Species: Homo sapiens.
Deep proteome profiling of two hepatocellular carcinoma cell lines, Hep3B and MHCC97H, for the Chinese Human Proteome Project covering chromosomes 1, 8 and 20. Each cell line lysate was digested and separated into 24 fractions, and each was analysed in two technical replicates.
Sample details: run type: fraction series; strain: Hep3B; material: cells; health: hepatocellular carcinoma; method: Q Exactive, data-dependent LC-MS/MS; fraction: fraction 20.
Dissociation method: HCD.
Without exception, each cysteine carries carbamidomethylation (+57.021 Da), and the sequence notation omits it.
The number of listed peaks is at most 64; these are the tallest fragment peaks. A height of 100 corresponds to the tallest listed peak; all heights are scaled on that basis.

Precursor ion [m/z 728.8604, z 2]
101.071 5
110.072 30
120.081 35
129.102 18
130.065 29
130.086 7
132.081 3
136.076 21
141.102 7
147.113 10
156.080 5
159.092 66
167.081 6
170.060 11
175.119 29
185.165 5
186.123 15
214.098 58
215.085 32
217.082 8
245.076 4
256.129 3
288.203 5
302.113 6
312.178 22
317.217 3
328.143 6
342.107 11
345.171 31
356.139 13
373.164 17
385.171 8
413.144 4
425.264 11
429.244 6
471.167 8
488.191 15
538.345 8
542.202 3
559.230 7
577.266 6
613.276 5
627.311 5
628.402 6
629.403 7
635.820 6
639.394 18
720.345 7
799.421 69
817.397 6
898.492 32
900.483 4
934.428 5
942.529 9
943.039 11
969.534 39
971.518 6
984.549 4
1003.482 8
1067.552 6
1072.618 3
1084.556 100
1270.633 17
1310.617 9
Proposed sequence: WWDAVCTLIHR
Confidence: 0.99
Mods: only the fixed ones | Formula: C67H97N19O16S | Calculated mass: 1455.7081 Da | Intensity explained: 55% | Bonds covered: 10 of 10
Fragment matches:
101.071 5 unknown
110.072 30 imm. H
120.081 35 unknown
129.102 18 unknown
130.065 29 unknown
130.086 7 unknown
132.081 3 unknown
136.076 21 unknown
141.102 7 unknown
147.113 10 unknown
156.080 5 unknown
159.092 66 imm. W
167.081 6 unknown
170.060 11 unknown
175.119 29 y1
185.165 5 unknown
186.123 15 unknown
214.098 58 unknown
215.085 32 unknown
217.082 8 unknown
245.076 4 unknown
256.129 3 unknown
288.203 5 unknown
302.113 6 WD internal
312.178 22 y2
317.217 3 unknown
328.143 6 unknown
342.107 11 unknown
345.171 31 a2
356.139 13 unknown
373.164 17 b2
385.171 8 unknown
413.144 4 unknown
425.264 11 y3
429.244 6 unknown
471.167 8 unknown
488.191 15 b3
538.345 8 y4
542.202 3 unknown
559.230 7 b4
577.266 6 unknown
613.276 5 unknown
627.311 5 y10-NH3^2
628.402 6 unknown
629.403 7 unknown
635.820 6 y10^2
639.394 18 y5
720.345 7 precursor-NH3^2
799.421 69 y6
817.397 6 unknown
898.492 32 y7
900.483 4 unknown
934.428 5 unknown
942.529 9 unknown
943.039 11 unknown
969.534 39 y8
971.518 6 unknown
984.549 4 unknown
1003.482 8 unknown
1067.552 6 unknown
1072.618 3 unknown
1084.556 100 y9
1270.633 17 y10
1310.617 9 unknown